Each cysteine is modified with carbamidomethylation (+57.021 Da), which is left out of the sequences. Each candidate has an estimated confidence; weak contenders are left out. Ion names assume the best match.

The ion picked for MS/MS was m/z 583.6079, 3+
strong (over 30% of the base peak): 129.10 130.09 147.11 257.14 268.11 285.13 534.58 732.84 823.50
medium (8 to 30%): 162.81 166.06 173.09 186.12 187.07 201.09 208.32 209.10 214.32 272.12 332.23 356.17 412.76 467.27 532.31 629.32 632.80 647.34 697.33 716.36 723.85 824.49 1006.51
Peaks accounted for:
- 147.11: y1
- 332.23: y3
- 532.31: y5
- 647.34: y6
- 1006.51: y10
- 632.80: y12++
- 697.33: y13++
- 732.84: y14++
- 534.58: y15+++
- 285.13: b2
- 356.17: b3
- 129.10: y1-H2O
- 130.09: y1-NH3
- 629.32: y6-H2O
- 723.85: y14-H2O++
- 257.14: a2
- 173.09: internal AE-CO
- 186.12: internal GK
- 187.07: internal EG
- 201.09: internal AE
- 209.10: internal HA
Suggested sequence: FHAEEEGSSKDAEGKK, probability 0.99
Modifications: none; Chemical formula: C73H113N21O29; Calculated monoisotopic mass: 1747.8013 Da; Error: +0.3 ppm; Bond coverage: 9 of 15; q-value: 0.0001; Protein match: Phosphoglycerate kinase (ASPBRDRAFT_121608, A0A1L9UQT3); Protein positions: 124-139; Protein's organism: Aspergillus brasiliensis; Measured neutral mass: 1747.802 Da

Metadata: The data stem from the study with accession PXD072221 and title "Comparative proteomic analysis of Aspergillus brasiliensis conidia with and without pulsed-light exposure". Organism of origin: Aspergillus brasiliensis CBS 101740. The digesting enzyme was trypsin. The measurements were made on Q Exactive HF.